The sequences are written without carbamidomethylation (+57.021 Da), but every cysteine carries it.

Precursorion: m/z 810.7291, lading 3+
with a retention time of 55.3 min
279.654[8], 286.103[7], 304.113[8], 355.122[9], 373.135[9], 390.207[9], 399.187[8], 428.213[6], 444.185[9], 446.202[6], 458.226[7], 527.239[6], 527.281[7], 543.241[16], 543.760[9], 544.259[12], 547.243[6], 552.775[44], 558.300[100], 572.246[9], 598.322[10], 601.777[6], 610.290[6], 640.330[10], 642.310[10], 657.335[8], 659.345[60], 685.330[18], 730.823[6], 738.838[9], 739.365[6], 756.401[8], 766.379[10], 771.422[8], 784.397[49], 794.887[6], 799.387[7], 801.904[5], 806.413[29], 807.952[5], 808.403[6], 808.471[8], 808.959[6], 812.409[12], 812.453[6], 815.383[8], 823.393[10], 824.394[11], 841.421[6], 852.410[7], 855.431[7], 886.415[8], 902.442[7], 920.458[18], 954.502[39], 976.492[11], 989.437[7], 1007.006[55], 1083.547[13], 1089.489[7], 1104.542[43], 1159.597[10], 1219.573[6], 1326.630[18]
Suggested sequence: WAGEQLVGIEQDPSNFTPANTR (prob. 99%)
Modified residues: none; Calculated monoisotopic mass: 2429.1612 Da; Backbone bonds with an ion: 14 of 21; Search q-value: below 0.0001; Residues the ladder does not order: W1-E4, P13-S14, P18-A19, N20-R22
Peak labels:
ion	m/z
y5^2	279.654
int(EQD-H2O)	355.122
int(EQD)	373.135
y3	390.207
int(GEQL)	428.213
b4	444.185
int(PSNF)	446.202
y10-NH3^2	544.259
y10^2	552.775
y5	558.300
b5	572.246
y11-NH3^2	601.777
y11^2	610.290
a6	657.335
y6	659.345
b6	685.330
y13^2	738.838
a7	756.401
b7	784.397
y7	806.413
y15-NH3^2	815.383
b8-NH3	824.394
b8	841.421
y8-H2O	902.442
y8	920.458
b9	954.502
b10	1083.547
y10	1104.542
y11	1219.573
b12	1326.630

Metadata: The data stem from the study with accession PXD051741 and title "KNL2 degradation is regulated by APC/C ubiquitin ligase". Material from Arabidopsis thaliana was analysed. The sample: extract: IgG bead affinity purification, in-gel tryptic digest. Proteins were digested with trypsin. For these measurements the instrument was maXis.